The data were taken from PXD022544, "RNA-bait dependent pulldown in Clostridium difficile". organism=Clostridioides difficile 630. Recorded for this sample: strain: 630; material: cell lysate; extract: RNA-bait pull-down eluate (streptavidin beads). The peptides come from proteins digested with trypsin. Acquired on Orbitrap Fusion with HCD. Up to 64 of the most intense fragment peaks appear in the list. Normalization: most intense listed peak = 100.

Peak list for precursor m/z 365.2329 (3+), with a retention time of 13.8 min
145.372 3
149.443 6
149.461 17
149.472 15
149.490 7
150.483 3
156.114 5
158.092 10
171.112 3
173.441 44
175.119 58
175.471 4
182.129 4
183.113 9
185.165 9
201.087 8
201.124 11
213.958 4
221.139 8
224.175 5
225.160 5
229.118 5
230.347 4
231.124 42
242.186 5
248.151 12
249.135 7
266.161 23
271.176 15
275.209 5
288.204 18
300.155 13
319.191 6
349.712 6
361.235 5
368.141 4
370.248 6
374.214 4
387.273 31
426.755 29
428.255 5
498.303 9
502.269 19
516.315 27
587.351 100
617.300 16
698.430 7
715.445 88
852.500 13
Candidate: LKHKAEVIR
P(correct): 99%
Mods: none | Elemental formula: C49H88N16O12 | Monoisotopic mass: 1092.6768 Da | Intensity explained: 64% | Cleavages seen: 7 of 8 | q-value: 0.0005 | Protein: Nicotinate-nucleotide--dimethylbenzimidazole phosphoribosyltransferase (cobT, Q180T6) | Protein's organism: Clostridioides difficile
Peak labels:
145.372 3 unassigned
149.443 6 unassigned
149.461 17 unassigned
149.472 15 unassigned
149.490 7 unassigned
150.483 3 unassigned
156.114 5 unassigned
158.092 10 y1-NH3+
171.112 3 unassigned
173.441 44 unassigned
175.119 58 y1+
175.471 4 unassigned
182.129 4 unassigned
183.113 9 unassigned
185.165 9 unassigned
201.087 8 internal AE
201.124 11 internal EV-CO
213.958 4 unassigned
221.139 8 unassigned
224.175 5 b2-H2O+
225.160 5 b2-NH3+
229.118 5 internal EV
230.347 4 unassigned
231.124 42 unassigned
242.186 5 b2+
248.151 12 unassigned
249.135 7 unassigned
266.161 23 internal KH
271.176 15 y2-NH3+
275.209 5 unassigned
288.204 18 y2+
300.155 13 internal AEV
319.191 6 unassigned
349.712 6 y6-NH3++
361.235 5 b3-H2O+
368.141 4 unassigned
370.248 6 y3-NH3+
374.214 4 unassigned
387.273 31 y3+
426.755 29 y7++
428.255 5 unassigned
498.303 9 y4-H2O+
502.269 19 unassigned
516.315 27 y4+
587.351 100 y5+
617.300 16 unassigned
698.430 7 unassigned
715.445 88 y6+
852.500 13 y7+